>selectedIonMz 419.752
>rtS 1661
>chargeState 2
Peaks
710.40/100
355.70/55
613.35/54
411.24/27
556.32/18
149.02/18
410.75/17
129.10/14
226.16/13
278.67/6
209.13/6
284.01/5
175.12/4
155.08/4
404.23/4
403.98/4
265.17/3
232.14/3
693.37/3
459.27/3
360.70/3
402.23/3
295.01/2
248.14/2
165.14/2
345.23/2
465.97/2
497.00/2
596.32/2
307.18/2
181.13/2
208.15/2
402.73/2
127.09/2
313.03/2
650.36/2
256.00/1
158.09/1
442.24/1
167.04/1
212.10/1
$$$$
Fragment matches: 127.09 -> internal PG-CO | 155.08 -> internal PG | 158.09 -> y1-NH3 | 175.12 -> y1 | 208.15 -> b2-H2O | 209.13 -> b2-NH3 | 212.10 -> internal PN | 226.16 -> b2 | 232.14 -> y2 | 265.17 -> b3-H2O | 278.67 -> y5++ | 307.18 -> y6++ | 345.23 -> y3 | 355.70 -> y7++ | 410.75 -> p-H2O++ | 411.24 -> p-NH3++ | 442.24 -> y4-NH3 | 459.27 -> y4 | 556.32 -> y5 | 596.32 -> y6-NH3 | 613.35 -> y6 | 693.37 -> y7-NH3 | 710.40 -> y7
Possible peptides:
1. KPGPNLGR - confident
Mods: none
Chemical formula: C36H63N13O10
Calculated mass: 837.4821 Da
From protein: DNA-(apurinic or apyrimidinic site) endonuclease 2 (APEX2, Q9UBZ4)
Protein positions: 483-490
Taxon: Homo sapiens
Observed mass: 837.489 Da
Stretches of unproven order: none

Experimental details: The sample analysed here came from Homo sapiens. Digestion enzyme: trypsin. The fragments were produced by HCD.